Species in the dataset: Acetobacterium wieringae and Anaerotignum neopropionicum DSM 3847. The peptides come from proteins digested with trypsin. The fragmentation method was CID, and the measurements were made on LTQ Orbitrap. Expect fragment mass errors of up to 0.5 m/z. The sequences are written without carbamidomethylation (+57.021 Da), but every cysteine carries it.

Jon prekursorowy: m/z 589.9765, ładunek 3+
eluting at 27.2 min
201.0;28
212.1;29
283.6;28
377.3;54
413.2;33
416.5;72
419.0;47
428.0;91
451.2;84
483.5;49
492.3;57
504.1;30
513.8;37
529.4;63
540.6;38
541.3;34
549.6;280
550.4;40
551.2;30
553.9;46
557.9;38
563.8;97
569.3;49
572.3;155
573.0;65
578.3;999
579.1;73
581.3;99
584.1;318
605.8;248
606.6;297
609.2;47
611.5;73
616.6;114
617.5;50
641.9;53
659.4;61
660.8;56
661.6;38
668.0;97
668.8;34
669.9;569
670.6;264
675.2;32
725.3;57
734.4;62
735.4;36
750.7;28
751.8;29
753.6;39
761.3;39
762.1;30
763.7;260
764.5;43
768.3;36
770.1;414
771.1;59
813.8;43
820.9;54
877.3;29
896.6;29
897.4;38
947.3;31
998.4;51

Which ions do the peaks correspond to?
416.5  y3
529.4  y4
616.6  y5
753.6  y6
428.0  y7++
549.6  y9++
605.8  y10++
669.9  y12++
770.1  y14++
668.0  b13-H2O++
584.1  p-H2O+++
617.5  y5 iso1

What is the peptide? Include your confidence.
QTAEGALNETHSILQR
Probability correct: 90%
Next best: none found

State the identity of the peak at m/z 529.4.
The annotation at m/z 529.4 is y4, which stands for the last 4 residues (ILQR), charge 1+.

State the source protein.
Flagellin (FXB42_08730, A0A5D0WNR5, Acetobacterium wieringae), residues 74 to 89 (other genes whose proteins hold it: 1).

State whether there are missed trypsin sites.
The peptide contains none.